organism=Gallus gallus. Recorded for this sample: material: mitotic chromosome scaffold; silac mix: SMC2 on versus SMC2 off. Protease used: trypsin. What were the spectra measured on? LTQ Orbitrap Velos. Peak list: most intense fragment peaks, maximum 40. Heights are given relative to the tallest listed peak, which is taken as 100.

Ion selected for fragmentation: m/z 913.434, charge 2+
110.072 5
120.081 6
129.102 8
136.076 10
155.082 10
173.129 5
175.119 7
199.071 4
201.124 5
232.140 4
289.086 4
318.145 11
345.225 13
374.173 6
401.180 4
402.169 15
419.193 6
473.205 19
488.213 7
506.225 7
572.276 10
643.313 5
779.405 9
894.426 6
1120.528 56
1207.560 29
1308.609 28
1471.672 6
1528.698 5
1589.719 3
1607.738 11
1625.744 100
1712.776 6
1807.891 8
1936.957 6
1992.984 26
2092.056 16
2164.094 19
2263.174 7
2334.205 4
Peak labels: [(175.119, "y1"), (232.140, "y2"), (345.225, "y3"), (779.405, "y7"), (894.426, "y8"), (1120.528, "y10"), (1207.560, "y11"), (1308.609, "y12"), (1471.672, "y13"), (1528.698, "y14"), (1625.744, "y15"), (1712.776, "y16"), (201.124, "b2"), (1607.738, "y15-H2O"), (173.129, "a2"), (155.082, "PG internal"), (318.145, "PGY internal"), (419.193, "PGYT internal"), (506.225, "PGYTS internal"), (120.081, "immonium F"), (136.076, "immonium Y")]
Assignment: LSPGYTSPEDFTADIGR
Conf.: secure, 99%
Explained intensity: 66%
Cleavages seen: 12 of 16
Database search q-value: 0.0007
Source protein: Tripartite motif-containing protein 28 (M9NCD4)
Measured neutral mass: 1824.853 Da
Order not fixed by the main ion series: P8-E9, F11-D14